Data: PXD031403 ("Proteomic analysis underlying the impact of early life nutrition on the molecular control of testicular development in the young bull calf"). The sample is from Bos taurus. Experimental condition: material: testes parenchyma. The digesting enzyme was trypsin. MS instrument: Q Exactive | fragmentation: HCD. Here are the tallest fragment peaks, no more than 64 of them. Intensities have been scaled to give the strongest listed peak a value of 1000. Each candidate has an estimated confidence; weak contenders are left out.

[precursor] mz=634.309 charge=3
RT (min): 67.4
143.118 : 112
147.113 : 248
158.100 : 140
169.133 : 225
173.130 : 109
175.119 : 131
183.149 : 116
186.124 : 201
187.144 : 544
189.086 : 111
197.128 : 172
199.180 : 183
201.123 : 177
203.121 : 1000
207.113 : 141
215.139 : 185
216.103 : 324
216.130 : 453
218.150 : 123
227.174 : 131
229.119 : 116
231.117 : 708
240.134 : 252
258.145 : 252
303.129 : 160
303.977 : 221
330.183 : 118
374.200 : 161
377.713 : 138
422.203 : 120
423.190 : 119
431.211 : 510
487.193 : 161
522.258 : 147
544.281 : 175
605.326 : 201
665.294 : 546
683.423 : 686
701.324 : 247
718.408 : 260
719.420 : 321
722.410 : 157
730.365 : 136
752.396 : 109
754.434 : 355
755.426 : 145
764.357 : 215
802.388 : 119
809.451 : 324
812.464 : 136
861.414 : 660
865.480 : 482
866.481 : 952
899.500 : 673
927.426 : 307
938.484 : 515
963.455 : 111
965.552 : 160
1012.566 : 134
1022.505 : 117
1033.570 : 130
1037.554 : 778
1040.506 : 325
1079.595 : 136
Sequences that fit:
1) TIDFHSPELPVTC[Carbamidomethyl]GEAK - 99%
Modifications: carbamidomethylation on C13 | Formula: C83H129N21O28S | Theoretical neutral mass: 1899.9037 Da | Protein: SP110 nuclear body protein (SP110, E1BAP3) | Position in protein: 465-481 | Species: Bos taurus | Neutral mass: 1899.905 Da
Assignments: 147.113 = y1 | 218.150 = y2 | 665.294 = y6 | 764.357 = y7 | 861.414 = y8 | 431.211 = y8++ | 215.139 = b2 | 701.324 = b6 | 927.426 = b8 | 1040.506 = b9 | 201.123 = y2-NH3 | 422.203 = y8-H2O++ | 197.128 = b2-H2O | 187.144 = a2 | 487.193 = int. DFHS
Probable co-eluting peptide: MVVESAYEVIK, charge 2, m/z 634.33; its peaks: 231.117 = b2 | 330.183 = b3 | 722.410 = y6 | 938.484 = y8 | 1037.554 = y9